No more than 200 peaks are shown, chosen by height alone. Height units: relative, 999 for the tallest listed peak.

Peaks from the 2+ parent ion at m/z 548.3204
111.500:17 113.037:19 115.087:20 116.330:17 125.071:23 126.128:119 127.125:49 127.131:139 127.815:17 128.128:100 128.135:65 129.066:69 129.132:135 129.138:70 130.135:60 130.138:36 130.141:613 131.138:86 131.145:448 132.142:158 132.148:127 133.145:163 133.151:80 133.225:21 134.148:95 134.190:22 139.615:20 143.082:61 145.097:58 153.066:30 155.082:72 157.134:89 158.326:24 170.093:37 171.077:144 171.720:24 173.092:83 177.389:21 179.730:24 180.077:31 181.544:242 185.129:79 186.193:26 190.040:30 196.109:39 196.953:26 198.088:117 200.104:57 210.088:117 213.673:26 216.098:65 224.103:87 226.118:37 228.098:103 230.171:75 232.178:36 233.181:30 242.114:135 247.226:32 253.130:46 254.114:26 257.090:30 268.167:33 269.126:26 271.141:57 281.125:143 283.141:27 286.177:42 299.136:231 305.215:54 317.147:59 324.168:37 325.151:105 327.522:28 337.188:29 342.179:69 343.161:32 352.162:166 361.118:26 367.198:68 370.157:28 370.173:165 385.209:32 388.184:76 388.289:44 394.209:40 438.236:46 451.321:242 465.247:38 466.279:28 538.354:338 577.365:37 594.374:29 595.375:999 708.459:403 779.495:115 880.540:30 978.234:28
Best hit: AGSTALGSK(tmtpro) - near certain
Modified residues: a TMTpro tag on K9; Chemical formula: C40[13C]7H83N11[15N]2O16; Monoisotopic mass: 1094.6256 Da; Matched intensity: 67%; Protein's organism: Mus musculus; Residues the ladder does not order: A1-S3
Explained peaks: 595.38 (y3), 130.14 (reporter), 131.15 (reporter), 708.46 (y4), 538.35 (y2), 451.32 (y1), 299.14 (b4-H2O), 370.17 (b5-H2O), 133.15 (reporter), 132.14 (reporter), 127.13 (reporter), 129.13 (reporter), 132.15 (reporter), 126.13 (reporter), 198.09 (b3-H2O), 779.50 (y5), 128.13 (reporter), 134.15 (reporter), 157.13 (int. AL-CO), 131.14 (reporter), 173.09 (int. TA), 133.15 (reporter), 185.13 (int. AL), 388.18 (b5), 155.08 (int. TA-H2O), 129.14 (reporter), 128.14 (reporter), 216.10 (b3), 130.14 (reporter), 317.15 (b4), 145.10 (int. TA-CO), 305.22 (cleaved tag), 127.13 (reporter), 286.18 (int. TAL), 577.37 (y3-H2O), 130.14 (reporter), 268.17 (int. TAL-H2O), 880.54 (y6)

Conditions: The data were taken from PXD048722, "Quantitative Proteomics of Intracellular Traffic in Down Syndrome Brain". The biological material was derived from Mus musculus. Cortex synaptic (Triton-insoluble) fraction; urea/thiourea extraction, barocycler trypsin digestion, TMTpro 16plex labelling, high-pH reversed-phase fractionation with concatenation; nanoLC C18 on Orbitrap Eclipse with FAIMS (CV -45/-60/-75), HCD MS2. The sample: strain: Ts65Dn x B6C3F1 offspring; material: cerebral cortex synaptic fraction; extract: Triton-insoluble synaptic fraction. The protein sample was treated with trypsin for digestion.